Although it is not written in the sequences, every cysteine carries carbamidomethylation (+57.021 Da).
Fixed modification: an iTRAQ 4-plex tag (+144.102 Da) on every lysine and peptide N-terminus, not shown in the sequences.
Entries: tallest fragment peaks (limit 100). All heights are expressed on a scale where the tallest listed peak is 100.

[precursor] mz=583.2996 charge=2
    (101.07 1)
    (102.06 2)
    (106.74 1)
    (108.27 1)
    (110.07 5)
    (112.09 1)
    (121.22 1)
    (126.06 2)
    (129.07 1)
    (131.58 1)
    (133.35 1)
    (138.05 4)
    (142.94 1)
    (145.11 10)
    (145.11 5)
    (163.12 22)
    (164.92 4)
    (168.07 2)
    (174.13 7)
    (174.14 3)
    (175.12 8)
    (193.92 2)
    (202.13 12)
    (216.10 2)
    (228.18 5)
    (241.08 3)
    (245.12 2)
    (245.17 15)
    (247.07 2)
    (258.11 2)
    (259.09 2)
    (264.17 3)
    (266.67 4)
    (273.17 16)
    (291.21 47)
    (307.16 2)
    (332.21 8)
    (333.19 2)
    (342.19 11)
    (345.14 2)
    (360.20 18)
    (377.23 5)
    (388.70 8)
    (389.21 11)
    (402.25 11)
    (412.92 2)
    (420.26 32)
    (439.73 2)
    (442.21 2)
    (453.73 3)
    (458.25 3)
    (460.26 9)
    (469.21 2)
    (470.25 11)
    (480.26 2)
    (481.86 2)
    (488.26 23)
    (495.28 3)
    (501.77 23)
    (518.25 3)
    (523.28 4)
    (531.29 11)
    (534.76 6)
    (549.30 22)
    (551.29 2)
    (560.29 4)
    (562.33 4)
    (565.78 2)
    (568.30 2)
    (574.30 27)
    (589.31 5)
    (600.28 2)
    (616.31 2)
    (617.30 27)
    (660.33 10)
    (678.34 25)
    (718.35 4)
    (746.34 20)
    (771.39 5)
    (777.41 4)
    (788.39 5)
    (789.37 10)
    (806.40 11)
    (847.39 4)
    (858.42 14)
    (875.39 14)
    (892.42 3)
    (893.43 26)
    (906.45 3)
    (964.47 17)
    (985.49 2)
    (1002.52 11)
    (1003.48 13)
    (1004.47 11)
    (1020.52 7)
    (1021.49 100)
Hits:
1) GASQEEEK (99%)
PTMs: only the fixed ones
Cleavages seen: 7 of 7
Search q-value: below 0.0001
Organism: Mus musculus
Measured neutral mass: 1164.585 Da
Residues the ladder does not order: none
Fragment assignments: 291.21 y1 | 420.26 y2 | 549.30 y3 | 678.34 y4 | 806.40 y5 | 893.43 y6 | 964.47 y7 | 202.13 b1 | 273.17 b2 | 360.20 b3 | 488.26 b4 | 617.30 b5 | 746.34 b6 | 875.39 b7 | 402.25 y2-H2O | 531.29 y3-H2O | 660.33 y4-H2O | 788.39 y5-H2O | 789.37 y5-NH3 | 342.19 b3-H2O | 470.25 b4-H2O | 600.28 b5-NH3 | 245.17 a2 | 332.21 a3 | 460.26 a4 | 589.31 a5 | 718.35 a6 | 847.39 a7 | 574.30 parent-H2O^2 | 216.10 int(SQ) | 241.08 int(EE-H2O) | 258.11 int(QE) | 259.09 int(EE) | 345.14 int(SQE) | 101.07 imm(Q) | 102.06 imm(E)

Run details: Sample from Mus musculus. Recorded for this sample: material: sperm; itraq mix: Cmtm4 knockout and wild type. Digest: trypsin. Data acquired on Q Exactive.